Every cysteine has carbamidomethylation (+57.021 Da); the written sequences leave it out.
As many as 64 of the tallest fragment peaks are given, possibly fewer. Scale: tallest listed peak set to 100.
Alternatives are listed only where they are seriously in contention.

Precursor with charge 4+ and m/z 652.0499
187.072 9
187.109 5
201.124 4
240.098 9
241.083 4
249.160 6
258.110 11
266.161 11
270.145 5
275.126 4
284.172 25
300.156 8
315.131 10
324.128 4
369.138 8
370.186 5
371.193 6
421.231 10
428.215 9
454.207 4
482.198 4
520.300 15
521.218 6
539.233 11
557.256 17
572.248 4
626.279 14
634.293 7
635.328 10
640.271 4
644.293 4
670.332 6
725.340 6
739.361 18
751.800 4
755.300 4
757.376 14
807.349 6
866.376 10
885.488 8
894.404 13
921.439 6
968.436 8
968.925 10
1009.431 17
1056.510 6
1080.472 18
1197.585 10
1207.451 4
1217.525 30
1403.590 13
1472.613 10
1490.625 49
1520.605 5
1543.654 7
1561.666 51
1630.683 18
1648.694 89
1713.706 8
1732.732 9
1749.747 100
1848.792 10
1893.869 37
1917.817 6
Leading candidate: LGEQELSVTSASGEHADSGDDVHHK (confidence 99%)
Molecular formula: C106H165N33O44 | Monoisotopic mass: 2604.1688 Da | Cleavages seen: 18 of 24 | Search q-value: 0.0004 | Protein: RRM domain-containing protein (SMACR_00702, A0A8S8ZWS9) | Residues: 63-87 | Residues whose order the peaks leave open: L1-E3, G13-E14, S18-D20, H24-K25
Fragment assignments:
- 187.07: internal GE
- 187.11: internal SV
- 201.12: internal LS
- 240.10: internal EQ-H2O
- 258.11: internal EQ
- 266.16: y(2)-H2O
- 275.13: internal HH
- 284.17: y(2)
- 300.16: b(3)
- 315.13: internal GEQ
- 324.13: internal GEH
- 371.19: internal QEL
- 421.23: y(3)
- 428.22: b(4)
- 520.30: y(4)
- 521.22: y(15)^3+
- 557.26: b(5)
- 635.33: y(5)
- 670.33: b(6)
- 739.36: b(7)-H2O
- 757.38: b(7)
- 866.38: y(17)-H2O^2+
- 894.40: y(8)
- 968.44: y(19)^2+
- 1009.43: y(9)
- 1080.47: y(10)
- 1217.53: y(11)
- 1403.59: y(13)
- 1472.61: y(14)-H2O
- 1490.63: y(14)
- 1543.65: y(15)-H2O
- 1561.67: y(15)
- 1630.68: y(16)-H2O
- 1648.69: y(16)
- 1732.73: y(17)-NH3
- 1749.75: y(17)
- 1848.79: y(18)
- 1917.82: y(19)-H2O

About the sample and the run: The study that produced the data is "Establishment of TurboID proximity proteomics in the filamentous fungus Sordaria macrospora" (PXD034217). The sample was sourced from Sordaria macrospora. Recorded for this sample: material: mycelium; medium: Sordaria Westergaard's medium with 50 nM biotin and 40 mg/L arginine; time: 4 days growth; treatment: biotin boost 10 µM, 30 min; extract: biotin affinity purification (Strep-Tactin). Digestion was done with trypsin. Spectra from Q Exactive HF. Fragment peaks have been charge-reduced to 1+ wherever their charge could be determined.